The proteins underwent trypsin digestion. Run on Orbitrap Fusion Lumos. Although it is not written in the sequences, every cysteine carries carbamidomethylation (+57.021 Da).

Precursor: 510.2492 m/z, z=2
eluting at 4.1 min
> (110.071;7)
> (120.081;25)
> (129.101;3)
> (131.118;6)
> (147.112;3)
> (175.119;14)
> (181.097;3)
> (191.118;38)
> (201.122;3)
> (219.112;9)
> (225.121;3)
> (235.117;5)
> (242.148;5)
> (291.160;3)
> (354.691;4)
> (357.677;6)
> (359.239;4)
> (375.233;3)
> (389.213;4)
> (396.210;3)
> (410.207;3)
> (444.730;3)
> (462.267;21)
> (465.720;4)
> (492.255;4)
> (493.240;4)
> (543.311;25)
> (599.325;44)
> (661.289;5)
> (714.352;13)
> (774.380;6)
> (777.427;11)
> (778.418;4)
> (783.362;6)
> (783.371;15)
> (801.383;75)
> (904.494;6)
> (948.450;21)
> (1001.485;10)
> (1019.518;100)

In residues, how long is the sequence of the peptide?
Residue count: 9.

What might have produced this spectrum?
AFSDHSSLR
Chance of being right: 99%

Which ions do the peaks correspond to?
110.071 [H immonium] | 120.081 [F immonium] | 175.119 [y1] | 191.118 [a2] | 201.122 [int SL] | 219.112 [b2] | 291.160 [y5-H2O++] | 357.677 [y6++] | 375.233 [y3] | 462.267 [y4] | 465.720 [y8-H2O++] | 599.325 [y5] | 714.352 [y6] | 783.371 [y7-H2O] | 801.383 [y7] | 948.450 [y8]